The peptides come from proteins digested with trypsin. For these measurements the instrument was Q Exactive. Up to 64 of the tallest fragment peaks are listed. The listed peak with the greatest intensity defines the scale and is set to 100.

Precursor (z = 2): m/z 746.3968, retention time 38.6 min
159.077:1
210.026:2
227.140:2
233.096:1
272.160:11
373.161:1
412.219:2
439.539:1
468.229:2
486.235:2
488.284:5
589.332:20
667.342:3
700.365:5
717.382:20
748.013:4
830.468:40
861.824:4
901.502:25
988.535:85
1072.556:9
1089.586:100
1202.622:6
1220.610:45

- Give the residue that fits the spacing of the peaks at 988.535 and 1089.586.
  Observed 101.051, residue mass 101.048, matched to threonine (T).

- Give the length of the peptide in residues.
  The peptide has 14 residues.

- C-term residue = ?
  It is lysine (K).

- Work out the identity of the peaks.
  [(488.284, "y(4)"), (589.332, "y(5) +T"), (717.382, "y(6) +Q"), (830.468, "y(7) +L"), (901.502, "y(8) +A"), (988.535, "y(9) +S"), (1089.586, "y(10) +T"), (1220.610, "y(11) +M"), (159.077, "b(2) +SA"), (272.160, "b(3) +I"), (700.365, "y(6)-NH3"), (1072.556, "y(10)-NH3"), (1202.622, "y(11)-H2O"), (486.235, "b(5)-H2O"), (233.096, "int MT")]

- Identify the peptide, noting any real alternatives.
  SAIMTSALQTNNLK
ID confidence: confident, 99%
Alternative assignments: none